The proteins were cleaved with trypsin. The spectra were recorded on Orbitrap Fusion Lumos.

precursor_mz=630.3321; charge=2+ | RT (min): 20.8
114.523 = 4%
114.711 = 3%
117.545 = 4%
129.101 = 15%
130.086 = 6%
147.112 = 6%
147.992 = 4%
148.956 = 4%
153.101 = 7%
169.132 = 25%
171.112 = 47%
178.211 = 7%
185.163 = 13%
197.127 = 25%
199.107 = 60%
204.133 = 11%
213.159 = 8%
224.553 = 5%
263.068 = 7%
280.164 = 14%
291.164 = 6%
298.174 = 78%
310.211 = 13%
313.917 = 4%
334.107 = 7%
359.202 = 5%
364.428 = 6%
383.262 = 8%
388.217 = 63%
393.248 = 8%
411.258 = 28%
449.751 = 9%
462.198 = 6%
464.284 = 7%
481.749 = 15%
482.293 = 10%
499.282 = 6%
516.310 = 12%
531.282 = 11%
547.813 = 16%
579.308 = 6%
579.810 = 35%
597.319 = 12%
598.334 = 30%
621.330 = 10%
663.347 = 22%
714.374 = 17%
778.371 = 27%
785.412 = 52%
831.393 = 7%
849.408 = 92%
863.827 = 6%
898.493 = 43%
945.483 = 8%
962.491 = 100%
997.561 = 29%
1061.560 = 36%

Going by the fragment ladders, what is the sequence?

Given a precursor m/z of 630.3321 and a charge of 2+, the neutral mass equals 1258.650 Da.

y series, C-terminal residue first, counted from water plus a proton (19.018):
y1 147.112: +128.094 = K
y2 204.133: +57.021 = G
y3 291.164: +87.031 = S
y4 388.217: +97.053 = P
y5 516.310: +128.093 = K
y6 663.347: +147.037 = M(+15.99)
y7 778.371: +115.024 = D
y8 849.408: +71.037 = A
y9 962.491: +113.083 = L/I
y10 1061.560: +99.069 = V
What remains between the final y ion and the whole peptide (MH+)? 198.10 = maybe P + T; order not shown

b ions read from the N-terminal end; the starting point is a proton (1.007):
b2 199.107: +198.100 = maybe P + T; order not shown
b3 298.174: +99.067 = V
b4 411.258: +113.084 = L/I
b5 482.293: +71.035 = A
b6 597.319: +115.026 = D

Putting the steps together: [198.100 Da]VLADM(ox)KPSGK. This is not a full sequence. Mass does not tell L from I, so L stands for either.

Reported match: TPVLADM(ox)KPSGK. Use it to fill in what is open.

TP weighs 198.100, for the gap of 198.100.
The peptide's calculated mass is 1258.659 Da.

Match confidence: 0.99
Fragment assignments: 129.10: y1-H2O | 130.09: y1-NH3 | 147.11: y1 | 169.13: int(PV-CO) | 171.11: a2 | 185.16: int(VL-CO) | 197.13: int(PV) | 199.11: b2 | 204.13: y2 | 213.16: int(VL) | 263.07: int(DM(ox)) | 280.16: b3-H2O | 291.16: y3 | 298.17: b3 | 310.21: int(PVL) | 334.11: int(ADM(ox)) | 383.26: a4 | 388.22: y4 | 393.25: b4-H2O | 411.26: b4 | 449.75: y9-CH4SO²⁺ | 462.20: int(ADM(ox)K) | 464.28: b5-H2O | 481.75: y9²⁺ | 482.29: b5 | 499.28: y5-NH3 | 516.31: y5 | 531.28: y10²⁺ | 547.81: y11-CH4SO²⁺ | 579.31: b6-H2O | 579.81: y11²⁺ | 597.32: b6 | 598.33: precursor-CH4SO²⁺ | 621.33: precursor-H2O²⁺ | 663.35: y6 | 714.37: y7-CH4SO | 778.37: y7 | 785.41: y8-CH4SO | 831.39: y8-H2O | 849.41: y8 | 898.49: y9-CH4SO | 962.49: y9 | 997.56: y10-CH4SO | 1061.56: y10